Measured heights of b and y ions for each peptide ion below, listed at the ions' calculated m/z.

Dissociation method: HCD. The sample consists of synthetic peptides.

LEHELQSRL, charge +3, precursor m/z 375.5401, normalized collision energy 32
132.102 / 7 = y1
243.134 / 2 = b2
255.121 / 3 = b4²⁺
288.203 / 6 = y2
375.235 / 100 = y3
380.193 / 49 = b3
441.743 / 27 = y7²⁺
497.259 / 13 = b8²⁺
503.294 / 88 = y4
506.265 / 7 = y8²⁺
509.235 / 36 = b4
616.378 / 49 = y5
622.320 / 8 = b5
745.420 / 71 = y6

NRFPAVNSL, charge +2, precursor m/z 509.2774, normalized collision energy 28
132.102 / 12 = y1
219.134 / 43 = y2
258.140 / 3 = b4²⁺
271.151 / 11 = b2
293.658 / 4 = b5²⁺
333.177 / 10 = y3
343.193 / 7 = b6²⁺
400.214 / 12 = b7²⁺
418.220 / 17 = b3
432.245 / 1 = y4
443.730 / 20 = b8²⁺
515.273 / 2 = b4
586.310 / 65 = b5
600.335 / 4 = y6
685.378 / 100 = b6
747.404 / 2 = y7
799.421 / 63 = b7
886.453 / 13 = b8

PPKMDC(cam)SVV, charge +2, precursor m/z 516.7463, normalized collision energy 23
118.086 / 30 = y1
195.113 / 1 = b2
217.155 / 23 = y2
285.141 / 1 = b5²⁺
304.187 / 1 = y3
323.208 / 6 = b3
365.157 / 6 = b6²⁺
408.673 / 39 = b7²⁺
454.248 / 3 = b4
458.207 / 100 = b8²⁺
464.217 / 5 = y4
468.220 / 6 = y8²⁺
569.275 / 18 = b5
729.306 / 11 = b6
816.338 / 54 = b7
838.380 / 1 = y7
915.406 / 50 = b8
935.432 / 20 = y8

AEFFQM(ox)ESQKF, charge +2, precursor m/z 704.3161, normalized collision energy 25
166.086 / 25 = y1
201.087 / 100 = b2
294.181 / 58 = y2
348.155 / 76 = b3
422.240 / 9 = y3
457.208 / 10 = y7²⁺
495.224 / 15 = b4
509.272 / 29 = y4
530.742 / 23 = y8²⁺
604.276 / 86 = y9²⁺
623.282 / 10 = b5
638.314 / 24 = y5
668.798 / 4 = y10²⁺
770.318 / 10 = b6
785.350 / 55 = y6
899.360 / 14 = b7
913.408 / 80 = y7
986.392 / 8 = b8
1060.477 / 92 = y8
1114.451 / 14 = b9
1207.545 / 67 = y9
1242.546 / 3 = b10

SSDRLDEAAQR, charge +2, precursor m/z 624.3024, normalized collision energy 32
175.071 / 7 = b2
175.119 / 57 = y1
290.098 / 3 = b3
303.178 / 7 = y2
374.215 / 8 = y3
402.180 / 2 = b7²⁺
437.699 / 4 = b8²⁺
445.252 / 43 = y4
446.199 / 14 = b4
473.217 / 3 = b9²⁺
479.757 / 100 = y8²⁺
537.270 / 9 = y9²⁺
559.283 / 4 = b5
574.294 / 79 = y5
580.786 / 2 = y10²⁺
674.310 / 66 = b6
689.321 / 30 = y6
802.405 / 27 = y7
803.353 / 29 = b7
874.390 / 17 = b8
945.427 / 25 = b9
1073.486 / 21 = b10

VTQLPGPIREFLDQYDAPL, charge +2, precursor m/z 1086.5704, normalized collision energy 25
201.123 / 1 = b2
229.155 / 100 = y2
300.192 / 13 = y3
329.182 / 17 = b3
415.219 / 1 = y4
442.266 / 11 = b4
539.319 / 1 = b5
578.282 / 2 = y5
619.848 / 1 = b11²⁺
706.341 / 1 = y6
733.904 / 1 = b13²⁺
797.933 / 2 = b14²⁺
806.477 / 1 = b8
865.941 / 7 = y15²⁺
879.465 / 2 = b15²⁺
922.483 / 1 = y16²⁺
934.452 / 1 = y8
936.978 / 5 = b16²⁺
962.578 / 1 = b9
972.497 / 8 = b17²⁺
986.512 / 1 = y17²⁺
1021.023 / 1 = b18²⁺
1091.621 / 1 = b10
1238.689 / 2 = b11
1351.773 / 5 = b12
1366.664 / 1 = y11
1466.800 / 5 = b13
1576.801 / 1 = y13
1594.859 / 4 = b14
1633.822 / 1 = y14
1730.875 / 11 = y15
1757.922 / 2 = b15
1843.959 / 1 = y16
1872.949 / 6 = b16
1943.986 / 16 = b17

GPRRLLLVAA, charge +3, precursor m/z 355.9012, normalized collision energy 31
161.092 / 16 = y2
234.146 / 8 = b4²⁺
290.688 / 7 = b5²⁺
347.230 / 35 = b6²⁺
403.772 / 100 = b7²⁺
453.306 / 55 = b8²⁺
488.824 / 14 = b9²⁺
693.452 / 4 = b6
806.536 / 11 = b7
905.604 / 3 = b8

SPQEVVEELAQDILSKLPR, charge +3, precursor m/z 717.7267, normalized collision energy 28
175.119 / 2 = y1
185.092 / 19 = b2
272.172 / 11 = y2
313.151 / 7 = b3
357.237 / 6 = y6²⁺
385.256 / 13 = y3
413.779 / 7 = y7²⁺
442.193 / 34 = b4
471.293 / 2 = y8²⁺
513.351 / 8 = y4
535.322 / 8 = y9²⁺
541.262 / 29 = b5
570.840 / 16 = y10²⁺
600.383 / 25 = y5
627.382 / 16 = y11²⁺
640.330 / 13 = b6
691.904 / 19 = y12²⁺
713.467 / 23 = y6
756.425 / 58 = y13²⁺
769.373 / 3 = b7
805.959 / 100 = y14²⁺
826.551 / 10 = y7
855.493 / 64 = y15²⁺
898.415 / 10 = b8
920.015 / 69 = y16²⁺
940.504 / 2 = b17²⁺
941.578 / 12 = y8
984.044 / 45 = y17²⁺
1011.499 / 8 = b9
1069.636 / 10 = y9
1082.536 / 4 = b10
1140.674 / 8 = y10
1325.622 / 3 = b12

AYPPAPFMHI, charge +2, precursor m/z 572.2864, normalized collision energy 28
132.102 / 3 = y1
235.108 / 4 = b2
269.161 / 3 = y2
322.665 / 1 = y5²⁺
332.160 / 1 = b3
400.201 / 1 = y3
406.710 / 8 = y7²⁺
455.236 / 100 = y8²⁺
644.323 / 7 = y5
715.360 / 2 = y6
812.412 / 13 = y7
909.465 / 12 = y8

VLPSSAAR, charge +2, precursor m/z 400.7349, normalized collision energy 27
175.119 / 3 = y1
213.160 / 12 = b2
246.156 / 1 = y2
294.659 / 100 = y6²⁺
317.193 / 1 = y3
351.201 / 2 = y7²⁺
404.225 / 15 = y4
491.257 / 28 = y5
588.310 / 87 = y6
701.394 / 1 = y7

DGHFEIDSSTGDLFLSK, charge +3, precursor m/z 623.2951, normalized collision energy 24
147.113 / 8 = y1
234.145 / 19 = y2
310.115 / 4 = b3
347.229 / 7 = y3
407.672 / 8 = b7²⁺
440.742 / 30 = y8²⁺
451.188 / 27 = b8²⁺
484.258 / 7 = y9²⁺
494.297 / 30 = y4
586.226 / 8 = b5
607.381 / 16 = y5
631.252 / 7 = b12²⁺
699.310 / 17 = b6
722.408 / 27 = y6
779.430 / 100 = y7
814.337 / 38 = b7
880.477 / 54 = y8
901.369 / 26 = b8
967.509 / 15 = y9
988.401 / 15 = b9
1054.542 / 5 = y10

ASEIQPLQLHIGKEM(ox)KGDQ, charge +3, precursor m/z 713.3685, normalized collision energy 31
147.076 / 8 = y1
159.076 / 16 = b2
288.119 / 48 = b3
401.203 / 21 = b4
447.220 / 5 = y4
511.253 / 8 = y9²⁺
529.262 / 7 = b5
579.782 / 5 = y10²⁺
723.298 / 4 = y6
756.896 / 5 = y13²⁺
805.422 / 100 = y14²⁺
869.451 / 15 = y15²⁺
908.414 / 19 = y8
925.993 / 7 = y16²⁺
990.515 / 5 = y17²⁺
1021.498 / 5 = y9
1158.557 / 8 = y10
1271.641 / 6 = y11